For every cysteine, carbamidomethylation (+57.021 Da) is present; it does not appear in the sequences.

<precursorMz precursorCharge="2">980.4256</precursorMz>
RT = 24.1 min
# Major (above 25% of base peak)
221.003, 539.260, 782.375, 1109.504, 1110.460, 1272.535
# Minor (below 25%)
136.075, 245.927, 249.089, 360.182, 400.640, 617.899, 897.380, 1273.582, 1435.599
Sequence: LYM(ox)TYYPDDKDSYNR
Est. probability: 90%
Close rivals: n/a
Modified residues: oxidation on M3 | Calculated monoisotopic mass: 1958.8356 Da | Error: +0.5 ppm | Explained intensity: 58% | Backbone bonds with an ion: 5 of 14 | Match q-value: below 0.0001 | Measured neutral mass: 1958.837 Da | Residues whose order the peaks leave open: L1-T4, P7-D9, K10-D11, S12-R15
Interpreted peaks:
- 539.260: y4
- 782.375: y6
- 1109.504: y9
- 1272.535: y10
- 1435.599: y11
- 249.089: M(ox)T internal
- 136.075: Imm-Y

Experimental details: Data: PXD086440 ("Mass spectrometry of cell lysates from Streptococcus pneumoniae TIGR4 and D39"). Organisms in this study: Streptococcus pneumoniae TIGR4 and Streptococcus pneumoniae D39. Experimental condition: strain: TIGR4; genotype: wild type; material: cell lysate; extract: size-exclusion fractions 4-5, >10 kDa, SDS-PAGE band. Peptides were produced with trypsin as the protease. These spectra were measured on Q Exactive HF.